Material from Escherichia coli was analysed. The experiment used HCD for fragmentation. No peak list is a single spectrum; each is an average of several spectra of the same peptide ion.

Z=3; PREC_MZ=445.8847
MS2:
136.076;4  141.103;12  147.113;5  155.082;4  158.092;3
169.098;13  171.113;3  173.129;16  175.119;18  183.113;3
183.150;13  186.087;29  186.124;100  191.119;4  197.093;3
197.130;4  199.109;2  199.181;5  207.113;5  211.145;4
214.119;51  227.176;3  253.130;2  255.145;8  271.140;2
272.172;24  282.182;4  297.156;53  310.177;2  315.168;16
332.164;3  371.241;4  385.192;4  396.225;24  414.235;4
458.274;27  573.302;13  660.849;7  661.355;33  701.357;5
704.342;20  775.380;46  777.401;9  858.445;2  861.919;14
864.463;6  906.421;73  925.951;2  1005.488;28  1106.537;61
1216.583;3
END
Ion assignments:
- y1-NH3, 158.092
- y1, 175.119
- y3^2, 186.124
- b2-NH3, 197.093
- int VP, 197.130
- b2, 214.119
- y2-NH3, 255.145
- y2, 272.172
- b3-H2O, 297.156
- b3, 315.168
- y3, 371.241
- b4-H2O, 396.225
- b4, 414.235
- y4, 458.274
- y5, 573.302
- y6, 704.342
- y7, 775.380
ID: NVTVM[Oxidation]AMDSVPR
Probability: 0.99
Alternatives: n/a
Monoisotopic mass: 1334.6323 Da